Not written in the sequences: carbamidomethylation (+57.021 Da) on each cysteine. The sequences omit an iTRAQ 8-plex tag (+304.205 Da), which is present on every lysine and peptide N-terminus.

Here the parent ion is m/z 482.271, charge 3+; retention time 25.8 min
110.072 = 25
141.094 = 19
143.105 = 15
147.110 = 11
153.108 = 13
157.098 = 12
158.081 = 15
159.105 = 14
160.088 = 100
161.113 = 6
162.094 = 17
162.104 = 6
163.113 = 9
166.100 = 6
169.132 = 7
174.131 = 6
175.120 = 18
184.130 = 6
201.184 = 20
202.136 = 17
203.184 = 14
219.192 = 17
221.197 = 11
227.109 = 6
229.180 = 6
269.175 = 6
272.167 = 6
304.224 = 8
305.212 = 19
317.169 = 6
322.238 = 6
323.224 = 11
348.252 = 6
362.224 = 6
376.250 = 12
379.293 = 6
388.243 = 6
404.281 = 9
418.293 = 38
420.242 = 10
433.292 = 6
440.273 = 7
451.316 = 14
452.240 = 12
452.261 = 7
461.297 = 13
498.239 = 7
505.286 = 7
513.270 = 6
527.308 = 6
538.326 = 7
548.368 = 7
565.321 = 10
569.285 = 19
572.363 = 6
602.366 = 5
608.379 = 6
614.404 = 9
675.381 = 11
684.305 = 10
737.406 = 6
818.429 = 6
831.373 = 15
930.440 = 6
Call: IPVFDAGHER (confidence 90%)
Mods: only the fixed ones
Molecular formula: C58[13C]7H101N18[15N]O18
Theoretical neutral mass: 1443.7777 Da
Cleavages seen: 7 of 9
Protein: DNA methyltransferase 1-associated protein 1 (Dmap1, Q9JI44)
Residues: 215-224
Fragment ions:
110.072 = 25 = immonium H
141.094 = 19 = ?
143.105 = 15 = ?
147.110 = 11 = ?
153.108 = 13 = ?
157.098 = 12 = ?
158.081 = 15 = ?
159.105 = 14 = ?
160.088 = 100 = ?
161.113 = 6 = ?
162.094 = 17 = ?
162.104 = 6 = ?
163.113 = 9 = ?
166.100 = 6 = ?
169.132 = 7 = ?
174.131 = 6 = ?
175.120 = 18 = y1
184.130 = 6 = ?
201.184 = 20 = ?
202.136 = 17 = ?
203.184 = 14 = ?
219.192 = 17 = ?
221.197 = 11 = ?
227.109 = 6 = ?
229.180 = 6 = ?
269.175 = 6 = ?
272.167 = 6 = ?
304.224 = 8 = ?
305.212 = 19 = whole tag
317.169 = 6 = ?
322.238 = 6 = ?
323.224 = 11 = ?
348.252 = 6 = ?
362.224 = 6 = ?
376.250 = 12 = ?
379.293 = 6 = ?
388.243 = 6 = ?
404.281 = 9 = ?
418.293 = 38 = b1
420.242 = 10 = ?
433.292 = 6 = ?
440.273 = 7 = ?
451.316 = 14 = ?
452.240 = 12 = ?
452.261 = 7 = ?
461.297 = 13 = ?
498.239 = 7 = y4
505.286 = 7 = ?
513.270 = 6 = ?
527.308 = 6 = ?
538.326 = 7 = ?
548.368 = 7 = ?
565.321 = 10 = ?
569.285 = 19 = y5
572.363 = 6 = ?
602.366 = 5 = ?
608.379 = 6 = ?
614.404 = 9 = ?
675.381 = 11 = ?
684.305 = 10 = y6
737.406 = 6 = ?
818.429 = 6 = ?
831.373 = 15 = y7
930.440 = 6 = y8

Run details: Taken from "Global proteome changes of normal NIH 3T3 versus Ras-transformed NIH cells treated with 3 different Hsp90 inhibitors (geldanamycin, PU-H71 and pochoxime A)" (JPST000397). In terms of species, the sample is from Mus musculus. Sample conditions: material: cultured fibroblast cells; time: 24 h treatment; medium: DMEM with 10% fetal bovine serum; mixed in run: normal NIH-3T3 and Ras-transformed NIH-3T3 cells treated with vehicle (DMSO), geldanamycin, PU-H71 or pochoxime A. The protease used was trypsin. The experiment used TripleTOF 5600 as its mass spectrometer.